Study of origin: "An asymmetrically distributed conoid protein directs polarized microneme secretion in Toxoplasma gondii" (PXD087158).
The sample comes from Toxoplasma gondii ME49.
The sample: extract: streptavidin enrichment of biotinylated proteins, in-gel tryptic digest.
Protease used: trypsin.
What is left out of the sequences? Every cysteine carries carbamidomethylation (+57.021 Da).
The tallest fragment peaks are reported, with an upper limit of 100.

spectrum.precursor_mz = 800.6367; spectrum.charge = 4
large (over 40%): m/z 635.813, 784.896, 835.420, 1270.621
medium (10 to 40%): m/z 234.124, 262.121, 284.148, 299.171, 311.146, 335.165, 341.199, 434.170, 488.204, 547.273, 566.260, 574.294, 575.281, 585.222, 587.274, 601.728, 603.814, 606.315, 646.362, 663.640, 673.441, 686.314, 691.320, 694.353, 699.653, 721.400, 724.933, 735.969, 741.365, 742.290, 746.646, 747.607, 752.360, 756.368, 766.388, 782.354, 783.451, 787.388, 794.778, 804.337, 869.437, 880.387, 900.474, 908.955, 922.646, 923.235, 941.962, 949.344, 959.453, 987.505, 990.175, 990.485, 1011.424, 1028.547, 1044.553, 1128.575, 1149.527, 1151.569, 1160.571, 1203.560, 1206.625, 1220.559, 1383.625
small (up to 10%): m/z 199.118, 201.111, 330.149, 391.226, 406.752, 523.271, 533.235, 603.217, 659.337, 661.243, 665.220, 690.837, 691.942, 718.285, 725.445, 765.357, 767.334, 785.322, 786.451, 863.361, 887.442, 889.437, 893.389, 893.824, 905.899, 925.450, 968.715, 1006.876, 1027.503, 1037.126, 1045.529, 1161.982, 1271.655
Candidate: NFGDVSM(+15.99)LPTAAYFTGLQPGESITVHM(+15.99)AGR (confidence 90%)
Mods: oxidation on M7 and oxidation on M27; Formula: C140H215N37O45S2; Explained intensity: 44%; Cleavages seen: 14 of 29; From protein: pyruvate carboxylase (TGME49_284190, S8F846); Protein positions: 1240-1269; Organism: Toxoplasma gondii; Neutral mass: 3198.518 Da; Order not shown by the fragments: N1-F2, G3-D4, S6-L8, P9-A11, G16-Q18, P19-E21, T24-V25, H26-R30
Annotated peaks: 587.274: y(5), 787.388: y(7), 900.474: y(8), 987.505: y(9), 1270.621: y(12), 635.813: y(12)++, 784.896: y(15)++, 835.420: y(16)++, 908.955: y(17)++, 990.485: y(18)++, 1160.571: y(22)++, 262.121: b(2), 434.170: b(4), 533.235: b(5), 880.387: b(8), 1149.527: b(11), 1220.559: b(12), 1383.625: b(13), 523.271: y(5)-CH4SO, 1206.625: y(12)-CH4SO, 603.814: y(12)-CH4SO++, 690.837: y(13)-H2O++, 1128.575: y(22)-CH4SO++, 1151.569: y(22)-H2O++, 863.361: b(8)-NH3, 234.124: a(2), 299.171: int GLQ